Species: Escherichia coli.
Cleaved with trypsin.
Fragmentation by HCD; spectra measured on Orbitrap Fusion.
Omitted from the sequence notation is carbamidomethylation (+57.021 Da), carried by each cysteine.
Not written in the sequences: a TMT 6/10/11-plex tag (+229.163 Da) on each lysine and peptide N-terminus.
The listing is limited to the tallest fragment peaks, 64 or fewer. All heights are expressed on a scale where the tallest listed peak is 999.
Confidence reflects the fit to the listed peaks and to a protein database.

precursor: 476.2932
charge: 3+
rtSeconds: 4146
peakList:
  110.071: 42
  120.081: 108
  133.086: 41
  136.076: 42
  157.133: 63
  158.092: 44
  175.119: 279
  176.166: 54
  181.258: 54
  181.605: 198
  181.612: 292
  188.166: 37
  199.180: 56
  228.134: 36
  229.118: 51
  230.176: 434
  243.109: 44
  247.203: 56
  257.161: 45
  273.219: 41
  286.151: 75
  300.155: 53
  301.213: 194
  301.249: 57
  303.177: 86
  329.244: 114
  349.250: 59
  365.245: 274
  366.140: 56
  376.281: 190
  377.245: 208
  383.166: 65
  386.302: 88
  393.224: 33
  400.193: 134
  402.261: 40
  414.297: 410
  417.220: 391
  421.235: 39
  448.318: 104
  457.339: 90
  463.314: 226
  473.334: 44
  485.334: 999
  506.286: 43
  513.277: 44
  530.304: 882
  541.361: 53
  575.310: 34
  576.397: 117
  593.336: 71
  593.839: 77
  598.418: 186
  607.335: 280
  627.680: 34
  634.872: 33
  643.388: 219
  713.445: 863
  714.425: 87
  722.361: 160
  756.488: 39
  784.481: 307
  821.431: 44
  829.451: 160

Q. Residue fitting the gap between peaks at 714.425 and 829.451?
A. They sit 115.026 apart, and that matches aspartate (D) (residue mass 115.027).

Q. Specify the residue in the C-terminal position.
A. Arginine, R.

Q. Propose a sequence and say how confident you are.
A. ALAIDAIINQR 99%

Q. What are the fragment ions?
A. 175.119 = y1+, 303.177 = y2+, 417.220 = y3+, 530.304 = y4+, 643.388 = y5+, 714.425 = y6+, 829.451 = y7+, 414.297 = b2+, 485.334 = b3+, 598.418 = b4+, 713.445 = b5+, 784.481 = b6+, 158.092 = y1-NH3+, 286.151 = y2-NH3+, 400.193 = y3-NH3+, 513.277 = y4-NH3+, 457.339 = a3+, 228.134 = int IN, 229.118 = int ID, 243.109 = int NQ, 300.155 = int AID